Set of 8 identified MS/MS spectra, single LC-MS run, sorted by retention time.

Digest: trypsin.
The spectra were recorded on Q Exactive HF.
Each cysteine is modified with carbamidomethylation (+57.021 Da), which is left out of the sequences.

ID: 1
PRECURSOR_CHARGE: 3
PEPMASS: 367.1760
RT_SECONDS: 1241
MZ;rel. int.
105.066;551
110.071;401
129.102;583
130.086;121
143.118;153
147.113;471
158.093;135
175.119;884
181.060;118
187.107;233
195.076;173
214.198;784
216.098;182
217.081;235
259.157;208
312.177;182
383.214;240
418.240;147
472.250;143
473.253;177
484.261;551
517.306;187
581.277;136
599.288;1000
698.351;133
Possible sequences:
- SQADVDTAHR	99%
Matched intensity: 50%
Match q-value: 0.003
Fragment ions:
ion	m/z
y1	175.119
y2	312.177
y3	383.214
y4	484.261
y5	599.288
y6	698.351
b2	216.098
y1-NH3	158.093
y5-H2O	581.277
DT internal	217.081
imm(H)	110.071

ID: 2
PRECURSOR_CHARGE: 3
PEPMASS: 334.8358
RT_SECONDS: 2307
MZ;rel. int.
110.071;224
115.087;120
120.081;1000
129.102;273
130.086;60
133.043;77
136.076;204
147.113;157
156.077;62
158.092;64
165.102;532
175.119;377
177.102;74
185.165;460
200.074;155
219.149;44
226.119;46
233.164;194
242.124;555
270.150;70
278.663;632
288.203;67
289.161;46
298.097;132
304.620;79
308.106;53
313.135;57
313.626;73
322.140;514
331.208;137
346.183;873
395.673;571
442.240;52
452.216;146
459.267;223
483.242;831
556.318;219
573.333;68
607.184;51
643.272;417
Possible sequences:
- VLFCHGGGR	99%
Matched intensity: 64%
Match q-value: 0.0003
Fragment ions:
ion	m/z
y1	175.119
y3	289.161
y4	346.183
y5	483.242
y5++	242.124
y6	643.272
y6++	322.140
y7++	395.673
y8++	452.216
y1-NH3	158.092
y6-NH3++	313.626
a2	185.165
CH internal	298.097
FC internal	308.106
imm(H)	110.071
imm(F)	120.081
imm(C(cam))	133.043

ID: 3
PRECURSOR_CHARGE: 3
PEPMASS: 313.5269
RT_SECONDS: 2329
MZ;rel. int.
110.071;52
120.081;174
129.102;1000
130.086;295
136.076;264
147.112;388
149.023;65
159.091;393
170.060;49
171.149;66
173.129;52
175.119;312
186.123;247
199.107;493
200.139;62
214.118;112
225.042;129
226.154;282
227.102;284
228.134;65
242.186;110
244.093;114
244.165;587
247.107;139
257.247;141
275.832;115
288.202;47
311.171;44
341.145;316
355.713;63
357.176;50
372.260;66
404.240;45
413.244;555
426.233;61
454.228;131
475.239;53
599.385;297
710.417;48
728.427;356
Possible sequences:
- LPENLKPK	99%
Matched intensity: 57%
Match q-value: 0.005
Fragment ions:
ion	m/z
y1	147.112
y2	244.165
y3	372.260
y5	599.385
y6	728.427
y7++	413.244
y7+++	275.832
b4	454.228
y1-H2O	129.102
y1-NH3	130.086
y2-H2O	226.154
y6-H2O	710.417
y6-H2O++	355.713
y7-H2O++	404.240
a4	426.233
PEN internal	341.145
ENL internal	357.176

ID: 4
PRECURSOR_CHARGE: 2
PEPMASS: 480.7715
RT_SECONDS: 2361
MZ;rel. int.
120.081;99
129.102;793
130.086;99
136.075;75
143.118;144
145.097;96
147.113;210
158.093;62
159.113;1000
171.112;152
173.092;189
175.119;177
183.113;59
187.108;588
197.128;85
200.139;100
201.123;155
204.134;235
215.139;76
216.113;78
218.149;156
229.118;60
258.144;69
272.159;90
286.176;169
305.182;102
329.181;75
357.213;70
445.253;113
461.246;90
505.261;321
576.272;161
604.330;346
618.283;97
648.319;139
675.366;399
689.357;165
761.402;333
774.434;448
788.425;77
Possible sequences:
- SVVAVGTEAK	99%
Matched intensity: 67%
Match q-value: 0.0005
Fragment ions:
ion	m/z
y1	147.113
y2	218.149
y5	505.261
y6	604.330
y7	675.366
y8	774.434
b2	187.108
b3	286.176
b4	357.213
y1-H2O	129.102
y1-NH3	130.086
y2-H2O	200.139
y2-NH3	201.123
y3-H2O	329.181
a2	159.113
VA-CO internal	143.118
VA internal	171.112
VGT internal	258.144

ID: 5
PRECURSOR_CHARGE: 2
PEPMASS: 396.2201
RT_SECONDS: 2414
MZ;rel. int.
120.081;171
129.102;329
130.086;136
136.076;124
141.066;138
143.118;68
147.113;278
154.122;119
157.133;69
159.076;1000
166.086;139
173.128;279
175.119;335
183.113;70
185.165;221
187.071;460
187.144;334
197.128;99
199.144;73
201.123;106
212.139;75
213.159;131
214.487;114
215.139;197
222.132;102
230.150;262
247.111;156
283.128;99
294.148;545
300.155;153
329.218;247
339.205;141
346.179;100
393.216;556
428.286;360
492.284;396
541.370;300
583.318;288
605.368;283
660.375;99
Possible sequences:
- DALVVM(ox)K	99%
Matched intensity: 65%
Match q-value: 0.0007
Fragment ions:
ion	m/z
y1	147.113
y2	294.148
y3	393.216
y4	492.284
y5	605.368
b2	187.071
b3	300.155
y1-H2O	129.102
y1-NH3	130.086
y2-CH4SO	230.150
y3-CH4SO	329.218
y4-CH4SO	428.286
y5-CH4SO	541.370
a2	159.076
LV-CO internal	185.165
VV internal	199.144
LV internal	213.159
VM(ox) internal	247.111
VVM(ox) internal	346.179

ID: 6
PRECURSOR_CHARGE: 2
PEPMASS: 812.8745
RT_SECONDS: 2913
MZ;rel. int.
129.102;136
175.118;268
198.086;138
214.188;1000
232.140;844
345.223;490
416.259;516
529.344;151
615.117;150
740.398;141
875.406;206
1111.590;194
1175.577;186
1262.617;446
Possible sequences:
- GGTM(ox)SGGEQQM(ox)LAIGR	90%
Matched intensity: 62%
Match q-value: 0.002
Fragment ions:
ion	m/z
y1	175.118
y2	232.140
y3	345.223
y4	416.259
y5	529.344
y11	1175.577
y12	1262.617
b3-H2O	198.086

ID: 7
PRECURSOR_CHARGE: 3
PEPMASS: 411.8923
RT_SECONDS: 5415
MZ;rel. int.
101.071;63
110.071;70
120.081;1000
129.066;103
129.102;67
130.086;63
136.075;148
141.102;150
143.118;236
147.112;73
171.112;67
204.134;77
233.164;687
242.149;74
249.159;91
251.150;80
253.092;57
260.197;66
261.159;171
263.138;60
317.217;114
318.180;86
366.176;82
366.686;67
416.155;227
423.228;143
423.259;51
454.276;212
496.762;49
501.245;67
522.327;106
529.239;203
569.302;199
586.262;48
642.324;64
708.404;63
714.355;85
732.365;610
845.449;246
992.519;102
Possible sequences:
- AGLFLYDHLGK	99%
Matched intensity: 88%
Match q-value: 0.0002
Fragment ions:
ion	m/z
y1	147.112
y2	204.134
y3	317.217
y4	454.276
y5	569.302
y6	732.365
y6++	366.686
y7	845.449
y7++	423.228
y8	992.519
y8++	496.762
b2	129.066
b3	242.149
y1-H2O	129.102
y1-NH3	130.086
y6-H2O	714.355
a2	101.071
GL-CO internal	143.118
GL internal	171.112
LF-CO internal	233.164
HL internal	251.150
DH internal	253.092
LF internal	261.159
GLF internal	318.180
DHL internal	366.176
YDH internal	416.155
LYDH internal	529.239
imm(H)	110.071
imm(F)	120.081
imm(Y)	136.075

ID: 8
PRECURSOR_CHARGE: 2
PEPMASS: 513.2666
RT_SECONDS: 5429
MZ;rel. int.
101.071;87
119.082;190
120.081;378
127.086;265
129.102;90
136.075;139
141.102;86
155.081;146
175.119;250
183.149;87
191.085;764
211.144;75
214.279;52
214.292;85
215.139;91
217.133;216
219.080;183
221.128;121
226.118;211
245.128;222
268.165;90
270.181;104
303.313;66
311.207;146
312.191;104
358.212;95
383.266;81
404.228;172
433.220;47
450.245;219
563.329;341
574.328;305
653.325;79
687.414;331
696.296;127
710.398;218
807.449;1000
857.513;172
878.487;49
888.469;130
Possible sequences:
- M(ox)APFIFGAR	99%
Matched intensity: 56%
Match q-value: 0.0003
Fragment ions:
ion	m/z
y1	175.119
y4	450.245
y5	563.329
y6	710.398
y7	807.449
y7++	404.228
y8	878.487
b2	219.080
y4-NH3	433.220
b2-CH4SO	155.081
a2	191.085
PF-CO internal	217.133
PF internal	245.128
PFI internal	358.212
imm(F)	120.081